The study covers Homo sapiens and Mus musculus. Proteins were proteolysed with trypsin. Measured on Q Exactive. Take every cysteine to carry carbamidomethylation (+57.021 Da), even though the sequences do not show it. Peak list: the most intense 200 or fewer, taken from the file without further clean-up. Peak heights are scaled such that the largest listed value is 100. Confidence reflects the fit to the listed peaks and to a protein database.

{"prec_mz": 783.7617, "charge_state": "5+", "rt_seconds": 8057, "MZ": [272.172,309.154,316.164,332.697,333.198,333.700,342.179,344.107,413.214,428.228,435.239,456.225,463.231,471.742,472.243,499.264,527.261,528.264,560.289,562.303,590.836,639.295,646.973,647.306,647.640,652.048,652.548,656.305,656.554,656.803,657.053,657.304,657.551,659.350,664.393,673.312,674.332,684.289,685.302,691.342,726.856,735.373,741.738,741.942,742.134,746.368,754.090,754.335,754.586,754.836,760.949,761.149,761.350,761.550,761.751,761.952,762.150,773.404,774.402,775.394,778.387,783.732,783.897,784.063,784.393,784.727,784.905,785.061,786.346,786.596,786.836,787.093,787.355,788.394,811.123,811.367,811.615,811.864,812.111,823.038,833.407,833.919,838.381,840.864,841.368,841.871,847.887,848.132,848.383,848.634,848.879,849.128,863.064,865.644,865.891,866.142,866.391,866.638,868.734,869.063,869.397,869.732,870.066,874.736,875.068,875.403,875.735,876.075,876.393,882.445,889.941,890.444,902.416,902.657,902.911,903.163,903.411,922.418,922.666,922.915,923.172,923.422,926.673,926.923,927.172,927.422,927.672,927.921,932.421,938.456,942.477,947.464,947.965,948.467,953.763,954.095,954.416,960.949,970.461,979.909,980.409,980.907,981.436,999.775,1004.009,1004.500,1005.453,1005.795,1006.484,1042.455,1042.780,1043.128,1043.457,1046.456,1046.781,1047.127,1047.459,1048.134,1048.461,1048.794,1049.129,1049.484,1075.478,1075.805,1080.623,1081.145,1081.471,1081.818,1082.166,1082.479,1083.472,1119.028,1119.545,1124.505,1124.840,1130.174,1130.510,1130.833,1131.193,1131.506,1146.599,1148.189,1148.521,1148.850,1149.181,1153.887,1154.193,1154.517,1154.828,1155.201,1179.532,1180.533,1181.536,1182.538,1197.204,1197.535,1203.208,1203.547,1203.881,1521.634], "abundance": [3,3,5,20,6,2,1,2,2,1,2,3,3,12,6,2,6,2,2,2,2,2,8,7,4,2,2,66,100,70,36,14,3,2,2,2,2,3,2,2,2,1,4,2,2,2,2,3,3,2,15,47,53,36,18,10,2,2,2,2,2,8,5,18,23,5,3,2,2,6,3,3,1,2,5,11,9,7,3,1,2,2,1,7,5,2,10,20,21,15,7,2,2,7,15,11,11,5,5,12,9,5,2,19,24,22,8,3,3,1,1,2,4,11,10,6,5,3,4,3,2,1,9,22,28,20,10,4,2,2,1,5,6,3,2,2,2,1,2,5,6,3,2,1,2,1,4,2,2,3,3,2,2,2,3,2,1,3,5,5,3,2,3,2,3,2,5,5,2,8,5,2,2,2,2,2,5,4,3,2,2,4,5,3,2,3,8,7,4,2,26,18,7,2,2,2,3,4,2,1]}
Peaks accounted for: 664.393 is y5, 332.697 is y5 2+, 942.477 is y7 +YD, 471.742 is y7 2+, 639.295 is y10 2+ +GYD, 646.973 is y16 3+, 685.302 is y17 3+ +D, 874.736 is y22 3+, 1048.134 is y26 3+, 1081.145 is y27 3+ +V, 1130.174 is y28 3+ +F, 760.949 is y32 5+, 309.154 is b4, 456.225 is b5 +F, 527.261 is b6 +A, 674.332 is b7 +F, 773.404 is b8 +V, 463.231 is y7-NH3 2+, 876.393 is y14-NH3 2+, 960.949 is y16-H2O 2+, 922.418 is b17-H2O 2+, 428.228 is a5, 499.264 is a6, 333.198 is y5 2+ isotope, 333.700 is y5 2+ 2nd isotope, 472.243 is y7 2+ isotope, 528.264 is b6 isotope, 647.306 is y16 3+ isotope, 647.640 is y16 3+ 2nd isotope, 761.149 is y32 5+ isotope, 761.350 is y32 5+ 2nd isotope, 761.550 is y32 5+ 3rd isotope, 774.402 is b8 isotope, 875.068 is y22 3+ isotope, 875.403 is y22 3+ 2nd isotope, 875.735 is y22 3+ 3rd isotope, 922.915 is b17-H2O 2+ isotope, 923.422 is b17-H2O 2+ 2nd isotope, 1048.461 is y26 3+ isotope, 1048.794 is y26 3+ 2nd isotope, 1049.129 is y26 3+ 3rd isotope, 1081.471 is y27 3+ isotope, 1130.510 is y28 3+ isotope
Candidates, best first:
  GGPPFAFVEFEDPRDAEDAVYGRDGYDYDGYRLR 90%
Mass error: +2.9 ppm | Cleavages seen: 12 of 33 | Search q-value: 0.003